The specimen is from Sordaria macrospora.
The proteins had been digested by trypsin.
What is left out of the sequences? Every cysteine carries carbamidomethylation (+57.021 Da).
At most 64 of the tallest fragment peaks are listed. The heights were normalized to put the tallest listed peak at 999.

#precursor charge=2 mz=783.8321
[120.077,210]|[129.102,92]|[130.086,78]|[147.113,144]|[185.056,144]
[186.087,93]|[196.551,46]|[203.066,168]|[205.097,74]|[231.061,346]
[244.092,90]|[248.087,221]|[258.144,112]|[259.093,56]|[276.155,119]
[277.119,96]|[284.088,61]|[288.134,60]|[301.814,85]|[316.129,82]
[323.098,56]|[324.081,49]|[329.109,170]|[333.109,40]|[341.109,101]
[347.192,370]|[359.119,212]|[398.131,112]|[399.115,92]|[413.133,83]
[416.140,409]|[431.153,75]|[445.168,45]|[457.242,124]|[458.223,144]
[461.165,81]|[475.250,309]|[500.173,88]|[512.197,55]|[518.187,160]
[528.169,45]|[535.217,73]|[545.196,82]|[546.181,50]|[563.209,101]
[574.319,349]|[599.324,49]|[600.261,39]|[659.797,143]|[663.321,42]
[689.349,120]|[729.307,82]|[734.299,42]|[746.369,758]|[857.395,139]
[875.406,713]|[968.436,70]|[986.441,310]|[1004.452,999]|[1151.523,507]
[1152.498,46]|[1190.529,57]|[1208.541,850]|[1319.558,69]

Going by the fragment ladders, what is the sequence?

The precursor is at m/z 783.8321, its charge is 2+, and its neutral mass is 1565.650 Da.

From a start of water plus a proton (19.018), the y ions read from the C-terminal end:
y1 147.113: +128.095 = K
y2 276.155: +129.042 = E
y3 347.192: +71.037 = A
y4 475.250: +128.058 = Q
y5 574.319: +99.069 = V
y6 689.349: +115.030 = D
y7 746.369: +57.020 = G
y8 875.406: +129.037 = E
y9 1004.452: +129.046 = E
y10 1151.523: +147.071 = F
y11 1208.541: +57.018 = G
Last y ion to whole peptide (MH+): 358.12 = an unassigned stretch

We read the b series from the N-terminus, starting from a proton (1.007):
b2 231.061: +230.054 = a mass that would fit D + D
b3 359.119: +128.058 = Q
b4 416.140: +57.021 = G
b5 563.209: +147.069 = F

Combined: [gap 230.054]QGFEEGDVQAEK. These steps give only the mass of each gap.

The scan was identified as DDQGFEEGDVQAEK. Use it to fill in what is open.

DD weighs 230.054, for the gap of 230.054.
Total: 1565.648 Da calculated, 1565.650 Da from the precursor.

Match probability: 99%
Ions assigned:
m/z 147.113: y1+
m/z 276.155: y2+
m/z 347.192: y3+
m/z 475.250: y4+
m/z 574.319: y5+
m/z 689.349: y6+
m/z 746.369: y7+
m/z 875.406: y8+
m/z 1004.452: y9+
m/z 1151.523: y10+
m/z 1208.541: y11+
m/z 231.061: b2+
m/z 359.119: b3+
m/z 416.140: b4+
m/z 563.209: b5+
m/z 129.102: y1-H2O+
m/z 130.086: y1-NH3+
m/z 258.144: y2-H2O+
m/z 457.242: y4-H2O+
m/z 458.223: y4-NH3+
m/z 857.395: y8-H2O+
m/z 986.441: y9-H2O+
m/z 1190.529: y11-H2O+
m/z 659.797: y12-H2O++
m/z 341.109: b3-H2O+
m/z 398.131: b4-H2O+
m/z 399.115: b4-NH3+
m/z 545.196: b5-H2O+
m/z 546.181: b5-NH3+
m/z 203.066: a2+
m/z 535.217: a5+
m/z 186.087: int(QG)
m/z 205.097: int(GF)
m/z 244.092: int(DQ)
m/z 259.093: int(EE)
m/z 277.119: int(FE)